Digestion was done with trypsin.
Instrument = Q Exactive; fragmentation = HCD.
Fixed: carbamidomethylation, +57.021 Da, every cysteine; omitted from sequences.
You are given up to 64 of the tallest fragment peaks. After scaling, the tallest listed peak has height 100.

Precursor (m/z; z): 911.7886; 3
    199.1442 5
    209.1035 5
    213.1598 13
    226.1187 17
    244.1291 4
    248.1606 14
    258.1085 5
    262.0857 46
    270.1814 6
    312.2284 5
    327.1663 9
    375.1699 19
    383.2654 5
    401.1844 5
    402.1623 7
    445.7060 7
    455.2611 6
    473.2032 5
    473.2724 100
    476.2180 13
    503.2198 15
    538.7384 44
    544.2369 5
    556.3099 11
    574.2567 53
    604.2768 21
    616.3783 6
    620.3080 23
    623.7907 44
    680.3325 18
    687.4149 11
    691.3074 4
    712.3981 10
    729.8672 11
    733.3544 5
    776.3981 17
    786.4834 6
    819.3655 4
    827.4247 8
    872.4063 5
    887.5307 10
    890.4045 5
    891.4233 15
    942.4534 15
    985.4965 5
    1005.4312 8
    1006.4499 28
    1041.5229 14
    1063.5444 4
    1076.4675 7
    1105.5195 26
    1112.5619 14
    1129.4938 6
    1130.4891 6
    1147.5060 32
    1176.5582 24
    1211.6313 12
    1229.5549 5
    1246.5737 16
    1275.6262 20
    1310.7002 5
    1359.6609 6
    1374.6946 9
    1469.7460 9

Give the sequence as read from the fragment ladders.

Precursor m/z 911.7886, charge 3+, neutral mass 2732.344 Da.

Series: y; read from: C-terminus; start: water plus a proton (19.018):
y2 248.1606: +229.1428 = possibly K + T (order not shown)
y4 473.2724: +225.1118 = possibly P + Q (order not shown)
y5 620.3080: +147.0356 = M(+15.99)
y? 776.3981: +156.0901 = possibly R, or G + V (order not shown)
y? 891.4233: +115.0252 = D
y? 1006.4499: +115.0266 = D
y? 1105.5195: +99.0696 = V
y? 1176.5582: +71.0387 = A
y? 1275.6262: +99.0680 = V
y? 1374.6946: +99.0684 = V
Step from the final y ion to the whole peptide (MH+): 1358.66 = a gap, left open

From a start of one proton (1.007), the b ions read from the N-terminal end:
b2 262.0857: +261.0784 = possibly C(+57.02) + T, or M(+15.99) + N (order not shown)
b3 375.1699: +113.0842 = L/I
b4 476.2180: +101.0481 = T
b? 604.2768: +128.0588 = possibly Q, or A + G (order not shown)
b? 691.3074: +87.0306 = S
b? 819.3655: +128.0581 = Q
b? 890.4045: +71.0390 = A
b? 1005.4312: +115.0267 = D
b? 1076.4675: +71.0363 = A
b? 1147.5060: +71.0385 = A
b? 1246.5737: +99.0677 = V
b? 1359.6609: +113.0872 = L/I

From these steps alone: [261.0784]LT[128.0588]SQADAAVLVVAVDD[156.0901]M[Oxidation][225.1118][229.1428]. I and L are not distinguished.

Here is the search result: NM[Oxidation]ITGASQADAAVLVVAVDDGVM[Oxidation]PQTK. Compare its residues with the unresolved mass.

261.0784: NM[Oxidation], 261.078 by calculation
128.0588: GA, 128.059 by calculation
156.0901: GV, 156.090 by calculation
225.1118: PQ, 225.111 by calculation
229.1428: TK, 229.143 by calculation
Total: 2732.336 Da calculated, 2732.344 Da from the precursor.

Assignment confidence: 99%
Peak assignments: y4 at 473.2724; b2 at 262.0857; b12 at 1147.5060; y9 at 1006.4499; y10 at 1105.5195; y11 at 1176.5582; y5 at 620.3080; b6 at 604.2768; y12 at 1275.6262; b3 at 375.1699; y7 at 776.3981; int PQ at 226.1187; b13 at 1246.5737; y9-CH4SO at 942.4534; y8 at 891.4233; y11-CH4SO at 1112.5619; y2 at 248.1606; y10-CH4SO at 1041.5229; b4 at 476.2180; int VL at 213.1598; y12-CH4SO at 1211.6313; y5-CH4SO at 556.3099; y7-CH4SO at 712.3981; int PQT at 327.1663; y13 at 1374.6946; b10 at 1005.4312; y8-CH4SO at 827.4247; int SQAD at 402.1623; b11 at 1076.4675; b12-NH3 at 1130.4891; b14 at 1359.6609; b12-H2O at 1129.4938; y4-H2O at 455.2611; int VVA at 270.1814; int VLV at 312.2284; int ADA at 258.1085; int GVM[Oxidation]P at 401.1844; b9 at 890.4045; int AVLV at 383.2654; y13-CH4SO at 1310.7002; b13-NH3 at 1229.5549; int VV at 199.1442; b8 at 819.3655; b7 at 691.3074